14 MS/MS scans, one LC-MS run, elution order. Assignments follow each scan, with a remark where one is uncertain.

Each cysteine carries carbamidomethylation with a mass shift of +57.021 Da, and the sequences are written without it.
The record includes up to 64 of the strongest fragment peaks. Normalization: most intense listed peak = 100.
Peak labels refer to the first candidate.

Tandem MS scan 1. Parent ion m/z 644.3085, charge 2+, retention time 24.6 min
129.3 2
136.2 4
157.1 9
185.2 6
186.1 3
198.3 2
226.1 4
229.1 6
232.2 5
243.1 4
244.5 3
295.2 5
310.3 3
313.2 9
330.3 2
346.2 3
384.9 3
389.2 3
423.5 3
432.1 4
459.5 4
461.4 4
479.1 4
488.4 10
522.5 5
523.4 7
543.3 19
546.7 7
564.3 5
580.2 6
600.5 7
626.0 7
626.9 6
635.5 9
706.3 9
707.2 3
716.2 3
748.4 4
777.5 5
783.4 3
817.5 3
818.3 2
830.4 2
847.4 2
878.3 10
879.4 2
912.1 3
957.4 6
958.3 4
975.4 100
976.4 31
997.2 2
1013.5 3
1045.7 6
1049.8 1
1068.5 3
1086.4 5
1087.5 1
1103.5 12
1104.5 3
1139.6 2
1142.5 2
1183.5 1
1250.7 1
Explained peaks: 157.1 is a2 or y1-H2O; 185.2 is b2; 232.2 is y2; 295.2 is b3-H2O; 313.2 is b3; 346.2 is y3; 389.2 is y7++; 459.5 is y4; 488.4 is y9++; 543.3 is y10-H2O++; 564.3 is b6-H2O; 635.5 is p-H2O++; 706.3 is y6; 707.2 is y6 13C; 777.5 is y7; 878.3 is y8; 879.4 is y8 13C; 957.4 is y9-H2O; 958.3 is y9-H2O 13C; 975.4 is y9; 976.4 is y9 13C; 1086.4 is y10-NH3; 1087.5 is y10-NH3 13C; 1103.5 is y10; 1104.5 is y10 13C
Likeliest peptide: SPQPTASCLNGR
ID confidence: 0.99
Error: -1.0 ppm; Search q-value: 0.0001

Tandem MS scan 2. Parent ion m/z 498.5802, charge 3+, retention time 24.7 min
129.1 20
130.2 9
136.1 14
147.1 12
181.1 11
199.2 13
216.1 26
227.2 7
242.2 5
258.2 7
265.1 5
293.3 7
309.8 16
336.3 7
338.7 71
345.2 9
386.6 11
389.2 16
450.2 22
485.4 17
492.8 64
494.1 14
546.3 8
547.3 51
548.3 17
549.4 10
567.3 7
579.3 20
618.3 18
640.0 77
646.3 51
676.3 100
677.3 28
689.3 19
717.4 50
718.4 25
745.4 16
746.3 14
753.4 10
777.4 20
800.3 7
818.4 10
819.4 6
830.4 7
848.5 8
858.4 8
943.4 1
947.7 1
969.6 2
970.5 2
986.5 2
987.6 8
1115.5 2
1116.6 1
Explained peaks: 129.1 is y1-H2O; 147.1 is y1; 181.1 is b3++; 258.2 is y2-H2O; 338.7 is y6++; 345.2 is y3-H2O; 389.2 is y7++; 450.2 is y4; 492.8 is p-H2O+++; 547.3 is b5; 548.3 is b5 13C; 567.3 is y11++; 579.3 is y5; 618.3 is a6; 646.3 is b6; 676.3 is y6; 677.3 is y6 13C; 717.4 is b7; 718.4 is b7 13C; 777.4 is y7; 800.3 is b8-H2O; 818.4 is b8; 819.4 is b8 13C; 830.4 is y8-H2O; 848.5 is y8
Likeliest peptide: FRGGEVATPESSEK
ID confidence: 0.99
Error: +2.0 ppm; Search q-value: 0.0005

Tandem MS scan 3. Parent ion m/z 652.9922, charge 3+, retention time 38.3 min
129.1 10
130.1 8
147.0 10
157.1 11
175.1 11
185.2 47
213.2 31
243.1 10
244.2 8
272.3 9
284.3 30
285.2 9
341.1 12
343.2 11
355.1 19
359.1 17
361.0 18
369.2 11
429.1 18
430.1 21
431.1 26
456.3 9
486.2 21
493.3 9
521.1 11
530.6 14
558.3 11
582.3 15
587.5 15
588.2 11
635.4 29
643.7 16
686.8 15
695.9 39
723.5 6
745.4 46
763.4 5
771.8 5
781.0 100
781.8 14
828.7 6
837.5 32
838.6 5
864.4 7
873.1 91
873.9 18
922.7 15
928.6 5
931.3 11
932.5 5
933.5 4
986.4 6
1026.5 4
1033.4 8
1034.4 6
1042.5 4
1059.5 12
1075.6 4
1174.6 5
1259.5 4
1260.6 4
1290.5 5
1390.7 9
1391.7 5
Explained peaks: 157.1 is y1-H2O; 175.1 is y1; 185.2 is a2; 213.2 is b2; 284.3 is b3; 369.2 is a4; 486.2 is y4; 530.6 is y9++; 582.3 is y16+++; 588.2 is y10++; 635.4 is b12++; 686.8 is y12-H2O++; 695.9 is y12++; 745.4 is y13++; 771.8 is y14-H2O++; 781.0 is y14++; 837.5 is y15++; 873.1 is y16++; 922.7 is y17++; 931.3 is y8; 932.5 is y8 13C; 1026.5 is b10; 1042.5 is y9-NH3; 1059.5 is y9; 1174.6 is y10; 1390.7 is y12; 1391.7 is y12 13C
Likeliest peptide: LVAIAVTDDKDQSDHSSR
ID confidence: 0.99
Error: -0.0 ppm; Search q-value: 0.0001

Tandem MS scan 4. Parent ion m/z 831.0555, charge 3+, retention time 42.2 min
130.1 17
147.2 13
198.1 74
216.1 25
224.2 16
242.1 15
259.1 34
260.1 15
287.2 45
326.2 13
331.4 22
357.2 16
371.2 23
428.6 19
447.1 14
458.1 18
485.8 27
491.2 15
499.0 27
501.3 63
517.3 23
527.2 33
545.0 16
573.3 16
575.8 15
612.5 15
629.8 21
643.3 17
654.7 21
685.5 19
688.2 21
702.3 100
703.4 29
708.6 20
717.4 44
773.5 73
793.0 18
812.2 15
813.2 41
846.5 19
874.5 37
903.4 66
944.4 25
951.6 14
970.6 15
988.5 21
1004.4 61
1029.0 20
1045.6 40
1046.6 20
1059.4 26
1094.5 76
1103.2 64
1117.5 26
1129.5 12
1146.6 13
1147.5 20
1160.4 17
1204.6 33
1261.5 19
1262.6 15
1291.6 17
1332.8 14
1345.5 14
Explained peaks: 130.1 is y1-NH3; 147.2 is y1; 198.1 is b3-H2O; 216.1 is b3; 242.1 is y2-H2O; 259.1 is y5++ or a4; 287.2 is b4; 331.4 is y3; 517.3 is y5; 643.3 is b8; 702.3 is y7 or y15++; 773.5 is y8; 874.5 is y9; 951.6 is y21-H2O++; 970.6 is y10-H2O; 988.5 is y10; 1045.6 is y11; 1046.6 is y11 13C; 1103.2 is y24++; 1146.6 is y12; 1261.5 is y13; 1262.6 is y13 13C; 1332.8 is y14; 1345.5 is b16
Likeliest peptide: GSAAPSTASEDGGAADTGNTAGQSVALK
ID confidence: 0.99
Error: -0.9 ppm; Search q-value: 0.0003

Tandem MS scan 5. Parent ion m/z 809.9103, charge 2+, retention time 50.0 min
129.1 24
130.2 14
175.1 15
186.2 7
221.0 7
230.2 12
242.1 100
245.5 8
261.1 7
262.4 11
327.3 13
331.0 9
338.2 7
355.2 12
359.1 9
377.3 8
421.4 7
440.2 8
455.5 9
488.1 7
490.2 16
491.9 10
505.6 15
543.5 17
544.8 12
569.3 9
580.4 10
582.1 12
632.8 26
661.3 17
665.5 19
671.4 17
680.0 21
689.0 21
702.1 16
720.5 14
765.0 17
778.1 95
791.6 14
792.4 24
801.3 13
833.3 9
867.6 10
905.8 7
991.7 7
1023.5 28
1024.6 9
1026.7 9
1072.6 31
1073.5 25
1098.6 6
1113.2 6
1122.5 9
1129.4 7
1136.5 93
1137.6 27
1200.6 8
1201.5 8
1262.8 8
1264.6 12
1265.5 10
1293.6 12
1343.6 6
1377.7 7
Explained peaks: 175.1 is y1; 242.1 is b2; 327.3 is a3; 338.2 is b3-NH3; 355.2 is b3; 490.2 is y4; 569.3 is y10++; 580.4 is b5; 632.8 is y11++; 1136.5 is y10; 1137.6 is y10 13C; 1200.6 is a11; 1264.6 is y11; 1265.5 is y11 13C; 1377.7 is y12
Likeliest peptide: (ac)-AQIKPTM(ox)SVDVESR
ID confidence: 0.99
Error: +1.7 ppm; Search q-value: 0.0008

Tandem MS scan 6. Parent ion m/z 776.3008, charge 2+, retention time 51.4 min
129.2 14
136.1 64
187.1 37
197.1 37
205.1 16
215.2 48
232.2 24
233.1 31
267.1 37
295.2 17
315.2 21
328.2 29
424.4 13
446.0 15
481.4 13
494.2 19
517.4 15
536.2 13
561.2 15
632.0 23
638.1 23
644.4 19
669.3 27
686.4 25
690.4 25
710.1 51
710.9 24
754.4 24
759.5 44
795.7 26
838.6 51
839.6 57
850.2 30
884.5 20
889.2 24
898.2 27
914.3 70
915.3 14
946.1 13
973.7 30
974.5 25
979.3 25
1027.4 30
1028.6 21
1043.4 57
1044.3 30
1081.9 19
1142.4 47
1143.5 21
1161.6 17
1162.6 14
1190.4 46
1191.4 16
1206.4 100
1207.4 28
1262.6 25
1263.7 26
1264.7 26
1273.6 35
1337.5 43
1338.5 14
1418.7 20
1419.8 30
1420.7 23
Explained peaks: 136.1 is imm. Y; 187.1 is a2; 197.1 is b2-H2O; 215.2 is b2; 232.2 is y2; 328.2 is b3-H2O; 669.3 is y10++; 754.4 is y6; 914.3 is y7; 915.3 is y7 13C; 1043.4 is y8; 1044.3 is y8 13C; 1206.4 is y9; 1207.4 is y9 13C; 1337.5 is y10; 1338.5 is y10 13C
Likeliest peptide: ITMYECEDM(ox)MGR
ID confidence: 0.55
Not ruled out: ITMYECEDMM(ox)GR (confidence 0.40)
The doubt is over which residue is modified.

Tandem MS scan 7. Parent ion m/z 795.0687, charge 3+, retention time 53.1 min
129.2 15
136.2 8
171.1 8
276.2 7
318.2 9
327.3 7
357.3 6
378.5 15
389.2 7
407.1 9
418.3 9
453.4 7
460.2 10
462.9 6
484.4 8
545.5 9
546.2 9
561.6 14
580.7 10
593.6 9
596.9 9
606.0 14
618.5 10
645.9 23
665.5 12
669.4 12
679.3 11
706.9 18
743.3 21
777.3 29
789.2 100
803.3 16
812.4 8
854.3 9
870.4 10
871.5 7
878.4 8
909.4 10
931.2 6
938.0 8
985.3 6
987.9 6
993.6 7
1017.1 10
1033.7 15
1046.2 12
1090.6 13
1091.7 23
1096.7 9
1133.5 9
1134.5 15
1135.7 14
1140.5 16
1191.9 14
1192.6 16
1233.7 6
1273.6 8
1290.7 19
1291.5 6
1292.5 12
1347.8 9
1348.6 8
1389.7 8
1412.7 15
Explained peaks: 276.2 is y2; 484.4 is y4-H2O; 546.2 is b10++; 1091.7 is b10; 1191.9 is y11; 1192.6 is b11; 1292.5 is y12
Likeliest peptide: EAGMFVATQRTEGISTSDIITR
ID confidence: 0.40

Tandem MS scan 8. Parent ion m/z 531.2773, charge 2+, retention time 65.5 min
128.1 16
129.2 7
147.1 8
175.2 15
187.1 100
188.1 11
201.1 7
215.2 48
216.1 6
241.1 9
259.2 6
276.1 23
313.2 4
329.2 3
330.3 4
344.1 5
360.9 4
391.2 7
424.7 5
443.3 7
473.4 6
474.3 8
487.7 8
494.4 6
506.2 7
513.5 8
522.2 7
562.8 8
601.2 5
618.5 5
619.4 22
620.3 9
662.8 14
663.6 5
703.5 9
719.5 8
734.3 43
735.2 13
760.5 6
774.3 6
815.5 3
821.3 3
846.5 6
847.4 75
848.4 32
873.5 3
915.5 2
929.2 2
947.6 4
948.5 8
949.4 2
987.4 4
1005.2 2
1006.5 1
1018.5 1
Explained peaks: 147.1 is y1; 216.1 is b2; 259.2 is y2-NH3; 276.1 is y2; 344.1 is b3; 391.2 is y3; 443.3 is b4; 601.2 is y5-H2O; 619.4 is y5; 620.3 is y5 13C; 846.5 is y7
Likeliest peptide: KSQVVEDEK
ID confidence: 0.70
Not ruled out: SQKELEAEK (confidence 0.20)
The fragments do not clearly separate these candidates.

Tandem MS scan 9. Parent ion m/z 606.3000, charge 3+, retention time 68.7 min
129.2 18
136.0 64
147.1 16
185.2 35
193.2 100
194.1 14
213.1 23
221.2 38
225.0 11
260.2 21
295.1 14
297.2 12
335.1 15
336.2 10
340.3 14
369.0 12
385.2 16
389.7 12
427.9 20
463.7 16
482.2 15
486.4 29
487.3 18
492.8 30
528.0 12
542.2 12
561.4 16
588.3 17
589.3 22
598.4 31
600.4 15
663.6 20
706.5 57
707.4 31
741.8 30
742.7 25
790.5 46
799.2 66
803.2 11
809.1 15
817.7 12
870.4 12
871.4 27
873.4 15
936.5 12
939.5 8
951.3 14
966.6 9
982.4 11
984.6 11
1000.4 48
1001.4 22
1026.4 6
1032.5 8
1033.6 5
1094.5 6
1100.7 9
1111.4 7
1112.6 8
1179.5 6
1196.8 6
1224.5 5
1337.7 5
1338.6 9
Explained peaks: 129.2 is y1-H2O; 136.0 is imm. Y; 147.1 is y1; 193.2 is a2; 221.2 is b2; 260.2 is y2; 335.1 is b3; 486.4 is y4; 598.4 is y9++; 600.4 is p-H2O+++; 706.5 is y11++; 741.8 is y12++; 799.2 is y13++; 1032.5 is y8; 1033.6 is y8 13C
Likeliest peptide: GYNASEYYNRIPELK
ID confidence: 0.99
Error: -0.5 ppm; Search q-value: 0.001

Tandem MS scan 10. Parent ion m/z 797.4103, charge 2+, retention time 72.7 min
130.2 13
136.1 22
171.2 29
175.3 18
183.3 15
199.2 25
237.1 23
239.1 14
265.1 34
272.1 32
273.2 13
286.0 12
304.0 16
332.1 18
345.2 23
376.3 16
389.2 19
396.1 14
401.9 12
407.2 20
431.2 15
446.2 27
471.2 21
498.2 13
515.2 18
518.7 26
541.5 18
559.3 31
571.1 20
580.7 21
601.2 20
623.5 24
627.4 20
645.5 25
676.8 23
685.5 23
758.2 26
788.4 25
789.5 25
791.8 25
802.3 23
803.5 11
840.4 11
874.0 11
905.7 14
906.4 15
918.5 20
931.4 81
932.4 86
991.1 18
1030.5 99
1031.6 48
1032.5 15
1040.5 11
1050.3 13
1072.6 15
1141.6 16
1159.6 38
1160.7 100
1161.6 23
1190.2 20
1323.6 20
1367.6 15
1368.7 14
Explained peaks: 136.1 is imm. Y; 171.2 is b2; 272.1 is b3; 345.2 is y3; 401.9 is y7++; 407.2 is a4; 446.2 is y4; 559.3 is y5; 788.4 is p-H2O++; 802.3 is y7; 803.5 is y7 13C; 931.4 is y8; 1030.5 is y9; 1031.6 is y9 13C; 1159.6 is y10
Likeliest peptide: LGTYEVEDQITAVR
ID confidence: 0.99
Error: +0.9 ppm; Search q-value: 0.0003

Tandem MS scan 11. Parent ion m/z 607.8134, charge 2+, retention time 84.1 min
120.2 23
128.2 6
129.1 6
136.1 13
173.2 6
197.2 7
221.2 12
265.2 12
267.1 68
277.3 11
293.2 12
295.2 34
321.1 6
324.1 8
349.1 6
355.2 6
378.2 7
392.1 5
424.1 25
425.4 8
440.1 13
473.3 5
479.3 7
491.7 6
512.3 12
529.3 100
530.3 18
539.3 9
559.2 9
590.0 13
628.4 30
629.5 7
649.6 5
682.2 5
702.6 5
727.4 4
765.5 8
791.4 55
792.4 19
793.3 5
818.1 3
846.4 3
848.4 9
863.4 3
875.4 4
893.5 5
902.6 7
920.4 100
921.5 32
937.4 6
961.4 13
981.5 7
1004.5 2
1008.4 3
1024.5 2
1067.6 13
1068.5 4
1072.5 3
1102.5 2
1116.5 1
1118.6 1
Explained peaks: 136.1 is imm. Y; 265.2 is y5++; 267.1 is a2; 277.3 is b2-H2O; 295.2 is b2; 424.1 is b3; 512.3 is y5-NH3; 529.3 is y5; 530.3 is y5 13C; 559.2 is a4; 628.4 is y6; 629.5 is y6 13C; 765.5 is b6-H2O; 791.4 is y7; 792.4 is y7 13C; 902.6 is y8-H2O; 920.4 is y8; 921.5 is y8 13C; 1067.6 is y9; 1068.5 is y9 13C
Likeliest peptide: FFEYVPSGIR
ID confidence: 0.99
Error: -0.8 ppm; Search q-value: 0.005

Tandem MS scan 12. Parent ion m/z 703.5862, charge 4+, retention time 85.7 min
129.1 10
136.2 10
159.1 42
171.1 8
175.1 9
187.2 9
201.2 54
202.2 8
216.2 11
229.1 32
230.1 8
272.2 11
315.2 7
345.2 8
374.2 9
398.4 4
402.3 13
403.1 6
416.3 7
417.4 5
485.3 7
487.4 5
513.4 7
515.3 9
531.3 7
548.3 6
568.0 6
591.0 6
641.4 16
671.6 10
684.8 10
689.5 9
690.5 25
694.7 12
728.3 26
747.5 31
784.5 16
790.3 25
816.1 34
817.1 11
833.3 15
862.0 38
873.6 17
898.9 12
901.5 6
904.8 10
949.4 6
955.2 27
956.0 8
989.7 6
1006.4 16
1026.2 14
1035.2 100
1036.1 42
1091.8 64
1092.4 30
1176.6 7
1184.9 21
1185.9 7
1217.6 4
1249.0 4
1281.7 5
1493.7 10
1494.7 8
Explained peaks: 136.2 is imm. Y; 159.1 is imm. W; 175.1 is y1; 187.2 is b4++; 201.2 is a2; 229.1 is b2; 345.2 is a4; 513.4 is y4-NH3; 568.0 is y9++; 641.4 is y10++; 728.3 is y17+++; 747.5 is y12++; 790.3 is y18+++; 816.1 is y13++; 862.0 is y21+++; 873.6 is y14++; 904.8 is y22+++; 949.4 is y7; 955.2 is y15++; 1006.4 is y8; 1026.2 is y16-H2O++; 1035.2 is y16++; 1091.8 is y17++; 1184.9 is y18++; 1249.0 is y20++; 1281.7 is y10; 1493.7 is y12; 1494.7 is y12 13C
Likeliest peptide: VESGAWICYDHPDFKGQQYILER
ID confidence: 0.99
Error: +1.2 ppm; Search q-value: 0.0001

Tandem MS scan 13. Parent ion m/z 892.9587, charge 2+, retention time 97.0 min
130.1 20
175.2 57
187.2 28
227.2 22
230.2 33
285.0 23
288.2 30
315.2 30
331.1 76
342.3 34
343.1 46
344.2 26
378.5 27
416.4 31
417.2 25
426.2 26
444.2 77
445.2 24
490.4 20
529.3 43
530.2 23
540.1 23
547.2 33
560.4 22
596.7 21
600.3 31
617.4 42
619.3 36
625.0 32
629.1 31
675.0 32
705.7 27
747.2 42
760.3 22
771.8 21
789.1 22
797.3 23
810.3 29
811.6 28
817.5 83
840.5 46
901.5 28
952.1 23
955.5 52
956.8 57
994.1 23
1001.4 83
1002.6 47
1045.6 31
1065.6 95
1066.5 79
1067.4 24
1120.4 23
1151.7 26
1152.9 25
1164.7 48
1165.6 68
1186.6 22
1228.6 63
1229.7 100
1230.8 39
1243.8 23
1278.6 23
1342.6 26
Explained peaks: 175.2 is y1; 187.2 is a2; 288.2 is y2; 426.2 is b4-H2O; 444.2 is b4; 445.2 is b4 13C; 617.4 is y5; 817.5 is y7; 1065.6 is y9; 1066.5 is y9 13C; 1228.6 is y10
Likeliest peptide: LTNDLYTM(ox)SLSLEIR
ID confidence: 0.99
Error: +0.1 ppm; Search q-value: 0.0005

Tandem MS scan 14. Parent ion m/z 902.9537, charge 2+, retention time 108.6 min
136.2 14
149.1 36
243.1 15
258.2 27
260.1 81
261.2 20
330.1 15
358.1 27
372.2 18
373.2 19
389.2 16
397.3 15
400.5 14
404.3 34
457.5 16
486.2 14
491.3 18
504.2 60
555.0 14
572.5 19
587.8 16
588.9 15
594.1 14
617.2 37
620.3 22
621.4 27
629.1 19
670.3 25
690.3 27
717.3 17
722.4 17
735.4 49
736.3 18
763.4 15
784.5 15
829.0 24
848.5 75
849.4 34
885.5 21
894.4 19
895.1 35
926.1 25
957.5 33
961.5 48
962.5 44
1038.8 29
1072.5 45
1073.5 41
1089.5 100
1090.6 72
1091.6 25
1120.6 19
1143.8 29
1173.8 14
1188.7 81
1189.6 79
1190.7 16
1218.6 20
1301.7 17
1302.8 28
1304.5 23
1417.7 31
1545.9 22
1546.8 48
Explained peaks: 243.1 is b2-NH3; 260.1 is b2; 372.2 is b3-NH3; 389.2 is b3; 404.3 is y4; 486.2 is b4-H2O; 504.2 is b4; 617.2 is b5; 620.3 is y6; 717.3 is y7-H2O; 735.4 is y7; 736.3 is y7 13C; 848.5 is y8; 849.4 is y8 13C; 957.5 is b8; 961.5 is y9; 1072.5 is y10-NH3; 1089.5 is y10; 1090.6 is y10 13C; 1188.7 is y11; 1301.7 is y12; 1545.9 is y14 or b14
Likeliest peptide: MQEDLVQLIDSESGIK
ID confidence: 0.99
Error: +0.2 ppm; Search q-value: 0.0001

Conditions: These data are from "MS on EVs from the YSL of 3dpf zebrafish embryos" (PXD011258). Sample: Danio rerio. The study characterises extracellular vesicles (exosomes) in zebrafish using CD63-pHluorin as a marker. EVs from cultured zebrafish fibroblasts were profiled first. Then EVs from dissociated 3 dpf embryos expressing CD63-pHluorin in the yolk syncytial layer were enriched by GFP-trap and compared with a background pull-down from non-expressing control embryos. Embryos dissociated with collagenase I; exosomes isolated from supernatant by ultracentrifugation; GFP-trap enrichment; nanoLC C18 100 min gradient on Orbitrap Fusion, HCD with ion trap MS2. Sample details: material: extracellular vesicles. Digestion protease: trypsin. These are HCD spectra acquired on LTQ Orbitrap. Fragments were measured at unit resolution, so match them within 0.5 m/z.